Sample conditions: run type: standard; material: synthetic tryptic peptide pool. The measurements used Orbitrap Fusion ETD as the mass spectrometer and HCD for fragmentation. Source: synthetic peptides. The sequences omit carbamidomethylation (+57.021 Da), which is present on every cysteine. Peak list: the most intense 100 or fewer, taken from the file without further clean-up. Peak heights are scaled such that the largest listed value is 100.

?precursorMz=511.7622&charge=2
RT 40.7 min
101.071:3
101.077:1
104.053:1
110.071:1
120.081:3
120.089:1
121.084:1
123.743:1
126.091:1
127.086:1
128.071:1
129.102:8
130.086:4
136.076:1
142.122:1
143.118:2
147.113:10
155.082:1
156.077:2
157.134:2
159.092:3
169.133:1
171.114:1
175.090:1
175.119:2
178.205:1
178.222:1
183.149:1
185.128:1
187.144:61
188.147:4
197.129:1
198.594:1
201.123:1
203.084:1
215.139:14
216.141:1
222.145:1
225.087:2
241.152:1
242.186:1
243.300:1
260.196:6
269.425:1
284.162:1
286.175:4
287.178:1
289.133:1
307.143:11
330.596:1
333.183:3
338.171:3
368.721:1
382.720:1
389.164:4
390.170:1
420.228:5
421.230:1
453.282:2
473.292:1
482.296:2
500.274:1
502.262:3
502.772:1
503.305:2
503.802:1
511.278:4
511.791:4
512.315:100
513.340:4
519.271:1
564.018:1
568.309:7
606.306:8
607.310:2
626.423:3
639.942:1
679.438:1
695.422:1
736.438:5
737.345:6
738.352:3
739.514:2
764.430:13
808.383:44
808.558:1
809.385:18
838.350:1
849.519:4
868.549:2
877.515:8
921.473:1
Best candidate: TIAMWLCK
P(correct): 99%
Modifications: only the fixed ones; Calculated monoisotopic mass: 1021.5089 Da; Matched intensity: 51%; Cleavages seen: 7 of 7; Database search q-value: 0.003; Order not fixed by the main ion series: none
Identified fragments: 187.144 a2, 808.383 y6, 809.385 y6 isotope, 215.139 b2, 307.143 y2, 147.113 y1, 129.102 y1-H2O, 606.306 y4, 737.345 y5, 420.228 y3, 389.164 internal AMW, 286.175 b3, 188.147 a2 isotope, 130.086 y1-NH3, 738.352 y5 isotope, 159.092 immonium W, 607.310 y4 isotope, 157.134 internal IA-CO, 289.133 y2-H2O, 185.128 internal IA, 216.141 b2 isotope, 421.230 y3 isotope, 390.170 internal AMW isotope, 197.129 b2-H2O, 921.473 y7, 175.090 internal AM-CO, 287.178 b3 isotope, 203.084 internal AM, 104.053 immonium M